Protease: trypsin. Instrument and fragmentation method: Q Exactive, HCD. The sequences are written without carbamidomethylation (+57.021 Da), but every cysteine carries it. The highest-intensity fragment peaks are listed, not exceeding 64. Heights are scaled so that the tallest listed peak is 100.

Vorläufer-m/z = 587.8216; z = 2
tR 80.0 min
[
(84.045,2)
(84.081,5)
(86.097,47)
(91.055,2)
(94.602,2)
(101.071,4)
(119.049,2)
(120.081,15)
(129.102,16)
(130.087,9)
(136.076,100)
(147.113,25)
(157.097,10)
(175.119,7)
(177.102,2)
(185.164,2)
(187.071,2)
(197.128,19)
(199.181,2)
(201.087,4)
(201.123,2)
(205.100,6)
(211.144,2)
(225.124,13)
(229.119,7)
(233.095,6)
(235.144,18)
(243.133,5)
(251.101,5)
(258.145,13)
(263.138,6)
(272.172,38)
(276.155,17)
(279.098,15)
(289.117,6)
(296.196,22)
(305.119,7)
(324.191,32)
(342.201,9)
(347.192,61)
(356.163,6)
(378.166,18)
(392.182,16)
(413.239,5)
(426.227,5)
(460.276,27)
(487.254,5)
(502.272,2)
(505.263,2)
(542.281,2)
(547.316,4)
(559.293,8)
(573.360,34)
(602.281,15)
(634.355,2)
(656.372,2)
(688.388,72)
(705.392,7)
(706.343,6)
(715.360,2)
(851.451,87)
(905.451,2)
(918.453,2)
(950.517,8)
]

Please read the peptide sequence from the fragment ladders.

Charge 2+ and m/z 587.8216 put the neutral mass of the precursor at 1173.629 Da.

We read the y series from the C-terminus, starting from water plus a proton (19.018):
y1 147.113: +128.095 = K
y2 276.155: +129.042 = E
y3 347.192: +71.037 = A
y4 460.276: +113.084 = L/I
y5 573.360: +113.084 = L/I
y6 688.388: +115.028 = D
y7 851.451: +163.063 = Y
y8 950.517: +99.066 = V
What is left from the last y ion to MH+: 224.12 = an open gap

b ladder (N-terminus first), start = proton (1.007):
b? 225.124: +224.117 = an open gap
b? 324.191: +99.067 = V
b? 487.254: +163.063 = Y
b? 602.281: +115.027 = D
b? 715.360: +113.079 = L/I

Combined: [224.117]VYDLLAEK. These steps give only the mass of each gap. L is written for L/I.

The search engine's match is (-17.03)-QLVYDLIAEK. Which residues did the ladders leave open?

(-17.03)-QL accounts for the 224.117 gap (calc. 224.116).
Whole peptide: calculated 1173.628 Da, measured 1173.629.

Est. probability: 0.99
Marked peaks:
m/z 147.11: y1+ +K
m/z 276.16: y2+ +E
m/z 347.19: y3+ +A
m/z 460.28: y4+ +I
m/z 573.36: y5+ +L
m/z 688.39: y6+ +D
m/z 851.45: y7+ +Y
m/z 426.23: y7++
m/z 950.52: y8+ +V
m/z 225.12: b2+ +(-17.03)-QL
m/z 324.19: b3+ +V
m/z 487.25: b4+ +Y
m/z 602.28: b5+ +D
m/z 715.36: b6+ +L
m/z 129.10: y1-H2O+
m/z 130.09: y1-NH3+
m/z 258.15: y2-H2O+
m/z 84.05: a1+
m/z 197.13: a2+
m/z 296.20: a3+
m/z 201.09: int AE
m/z 201.12: int DL-CO
m/z 229.12: int DL
m/z 235.14: int VY-CO
m/z 251.10: int YD-CO
m/z 263.14: int VY
m/z 279.10: int YD
m/z 342.20: int DLI
m/z 378.17: int VYD
m/z 392.18: int YDL
m/z 413.24: int DLIA
m/z 505.26: int YDLI
m/z 84.08: imm. K-NH3
m/z 86.10: imm. L/I
m/z 101.07: imm. Q
m/z 136.08: imm. Y